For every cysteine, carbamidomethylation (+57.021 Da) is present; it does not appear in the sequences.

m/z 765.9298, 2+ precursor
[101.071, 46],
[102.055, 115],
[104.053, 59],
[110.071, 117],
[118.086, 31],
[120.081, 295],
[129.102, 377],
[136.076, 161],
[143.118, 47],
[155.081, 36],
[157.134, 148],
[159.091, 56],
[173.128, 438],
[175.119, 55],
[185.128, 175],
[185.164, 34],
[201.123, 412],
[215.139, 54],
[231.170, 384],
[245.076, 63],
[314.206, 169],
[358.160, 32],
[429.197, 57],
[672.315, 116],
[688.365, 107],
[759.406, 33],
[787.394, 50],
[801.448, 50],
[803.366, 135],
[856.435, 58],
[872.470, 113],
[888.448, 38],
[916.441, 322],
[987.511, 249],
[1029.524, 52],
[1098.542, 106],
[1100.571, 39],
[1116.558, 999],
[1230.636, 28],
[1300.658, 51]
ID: SILMKDLADELALV (prob. 99%)
Formula: C68H119N15O22S
Bonds covered: 8 of 13
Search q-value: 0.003
Precursor neutral mass: 1529.845 Da
Assignments: 102.055 = immonium E | 104.053 = immonium M | 118.086 = y(1) | 157.134 = internal LA-CO | 173.128 = a(2) | 185.128 = internal LA | 201.123 = b(2) | 231.170 = y(2) | 245.076 = internal DE | 314.206 = b(3) | 358.160 = internal DEL | 429.197 = internal LADE | 688.365 = b(6) | 801.448 = b(7) | 987.511 = b(9) | 1098.542 = b(10)-H2O | 1116.558 = b(10) | 1300.658 = b(12)

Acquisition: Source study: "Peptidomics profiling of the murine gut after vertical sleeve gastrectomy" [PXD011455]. This one is from Mus musculus. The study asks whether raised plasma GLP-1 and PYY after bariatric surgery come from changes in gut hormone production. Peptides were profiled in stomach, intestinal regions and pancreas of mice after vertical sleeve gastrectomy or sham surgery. Sample details: extract: 80% acetonitrile supernatant, HLB solid phase extraction, reduced and alkylated peptides. The analysis was done without digesting the sample with a protease. The instrument used was Q Exactive.